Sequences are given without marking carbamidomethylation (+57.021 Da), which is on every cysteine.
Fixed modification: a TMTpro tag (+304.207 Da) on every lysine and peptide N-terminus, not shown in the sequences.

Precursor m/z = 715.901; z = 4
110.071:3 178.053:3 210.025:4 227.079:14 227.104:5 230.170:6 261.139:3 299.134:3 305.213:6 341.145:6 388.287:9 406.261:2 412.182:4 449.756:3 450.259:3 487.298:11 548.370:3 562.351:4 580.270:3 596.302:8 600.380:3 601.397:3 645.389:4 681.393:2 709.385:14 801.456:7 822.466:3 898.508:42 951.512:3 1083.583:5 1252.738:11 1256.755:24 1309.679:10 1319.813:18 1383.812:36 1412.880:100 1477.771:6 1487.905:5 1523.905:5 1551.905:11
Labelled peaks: 487.298: y5, 600.380: y6 +L, 801.456: y8 +SN, 898.508: y9 +P, 449.756: y9++, 1083.583: y11 +NA, 1309.679: y13 +PE, 1477.771: y15 +PA, 822.466: b5, 951.512: b6 +E, 1383.812: b7 +K, 1551.905: b9 +PA, 1319.813: b7-CH4SO, 1487.905: b9-CH4SO, 1523.905: a9, 299.134: internal PSN, 341.145: internal PEN, 412.182: internal APEN, 580.270: internal PAPENA, 601.397: internal KPA, 305.213: whole tag, 450.259: y9++ isotope
Peptide call: M(ox)SAIVEKPAPENAPSNLGVVGR
P(correct): 85%
Other possibilities: anything else [15%]
Intensity explained: 47%
Order taken from the database: M1-V5, P8-A9, P10-E11, N12-A13, S15-N16, G18-R22

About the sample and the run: Proteins were cut into peptides with trypsin. The experiment used Orbitrap Exploris 480 as its mass spectrometer. Fragments with a clear isotope pattern were recalculated as singly charged ions.